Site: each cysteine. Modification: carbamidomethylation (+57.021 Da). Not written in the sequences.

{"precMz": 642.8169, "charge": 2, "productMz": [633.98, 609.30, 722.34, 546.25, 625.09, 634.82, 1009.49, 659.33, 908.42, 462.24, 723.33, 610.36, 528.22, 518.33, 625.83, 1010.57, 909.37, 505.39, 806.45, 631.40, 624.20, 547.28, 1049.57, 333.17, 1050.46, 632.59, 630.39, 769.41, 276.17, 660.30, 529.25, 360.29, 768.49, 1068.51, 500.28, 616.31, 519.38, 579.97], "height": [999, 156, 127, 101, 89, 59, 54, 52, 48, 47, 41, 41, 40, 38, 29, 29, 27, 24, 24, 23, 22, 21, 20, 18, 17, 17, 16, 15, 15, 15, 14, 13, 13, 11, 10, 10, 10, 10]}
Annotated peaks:
y3 +DAK	333.17
y4 +E	462.24
y5 +F	609.30
y6 +L	722.34
y7 +W	908.42
y8 +T	1009.49
y8(2+)	505.39
b2 +QF	276.17
b4-NH3	546.25
b5-NH3	659.33
b6-NH3	806.45
b8-H2O	1049.57
prec-H2O(2+)	633.98
b4-NH3 M+1	547.28
y5 M+1	610.36
b5-NH3 M+1	660.30
y6 M+1	723.33
y7 M+1	909.37
y8 M+1	1010.57
Top hit: QFTWLFEDAK - high
Monoisotopic mass: 1283.6186 Da; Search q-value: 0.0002; Neutral mass: 1283.619 Da; Order not fixed by the main ion series: Q1-F2, D8-K10

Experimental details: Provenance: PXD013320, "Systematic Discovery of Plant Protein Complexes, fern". Derived from Ceratopteris richardii. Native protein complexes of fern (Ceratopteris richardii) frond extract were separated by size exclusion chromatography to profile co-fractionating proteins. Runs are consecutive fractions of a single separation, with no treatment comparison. Sample conditions: run type: fraction series; material: frond extract; extract: native extract, size exclusion chromatography. enzyme=trypsin. Recorded on Orbitrap Fusion. Fragment m/z values are accurate only to about 0.5.